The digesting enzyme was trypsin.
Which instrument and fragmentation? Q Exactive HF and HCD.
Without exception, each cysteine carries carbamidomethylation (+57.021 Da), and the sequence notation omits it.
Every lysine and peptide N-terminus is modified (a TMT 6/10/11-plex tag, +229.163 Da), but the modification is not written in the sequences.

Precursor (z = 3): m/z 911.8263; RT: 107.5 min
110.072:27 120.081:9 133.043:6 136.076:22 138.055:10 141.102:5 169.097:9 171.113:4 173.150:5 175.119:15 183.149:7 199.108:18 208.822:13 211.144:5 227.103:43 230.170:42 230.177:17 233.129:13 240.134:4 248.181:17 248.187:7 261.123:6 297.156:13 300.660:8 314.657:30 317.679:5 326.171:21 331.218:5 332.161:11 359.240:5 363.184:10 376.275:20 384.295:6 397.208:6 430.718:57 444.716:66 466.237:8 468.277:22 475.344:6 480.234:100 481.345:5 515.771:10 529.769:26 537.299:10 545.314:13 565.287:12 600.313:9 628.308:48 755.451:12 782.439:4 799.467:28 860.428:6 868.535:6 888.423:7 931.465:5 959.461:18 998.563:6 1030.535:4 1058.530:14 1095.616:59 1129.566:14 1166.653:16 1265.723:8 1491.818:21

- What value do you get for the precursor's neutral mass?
  2732.457 Da, found by subtracting 1.00728 from the m/z and multiplying the difference by 3.

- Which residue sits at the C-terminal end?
  Arginine (R)

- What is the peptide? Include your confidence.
  THCPYAVALPEVAPAQPLTEALR
Confidence: 0.99

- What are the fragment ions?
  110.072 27 imm(H)
120.081 9 unassigned
133.043 6 imm(C(cam))
136.076 22 imm(Y)
138.055 10 unassigned
141.102 5 internal-AP-CO
169.097 9 internal-AP
171.113 4 internal-AV
173.150 5 unassigned
175.119 15 y1
183.149 7 internal-LP-CO
199.108 18 internal-PE-CO
208.822 13 unassigned
211.144 5 internal-LP
227.103 43 internal-PE
230.170 42 tag ion
230.177 17 unassigned
233.129 13 internal-PY-CO
240.134 4 internal-APA
248.181 17 unassigned
248.187 7 unassigned
261.123 6 internal-PY
297.156 13 internal-PAQ
300.660 8 unassigned
314.657 30 b3^2+
317.679 5 unassigned
326.171 21 internal-PEV
331.218 5 b1
332.161 11 internal-PYA
359.240 5 y3
363.184 10 b4^2+
376.275 20 unassigned
384.295 6 unassigned
397.208 6 internal-PEVA
430.718 57 unassigned
444.716 66 b5^2+
466.237 8 unassigned
468.277 22 b2
475.344 6 unassigned
480.234 100 b6^2+
481.345 5 unassigned
515.771 10 unassigned
529.769 26 b7^2+
537.299 10 unassigned
545.314 13 unassigned
565.287 12 b8^2+
600.313 9 a3
628.308 48 b3
755.451 12 unassigned
782.439 4 y7-NH3
799.467 28 y7
860.428 6 a5
868.535 6 unassigned
888.423 7 b5
931.465 5 a6
959.461 18 b6
998.563 6 y9
1030.535 4 a7
1058.530 14 b7
1095.616 59 y10
1129.566 14 b8
1166.653 16 y11
1265.723 8 y12
1491.818 21 y14

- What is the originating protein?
  Integrator complex assembly factor BRAT1 (BRAT1, Q6PJG6), residues 671 to 693.

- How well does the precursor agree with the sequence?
  +1.8 ppm, based on a calculated m/z of 911.8247.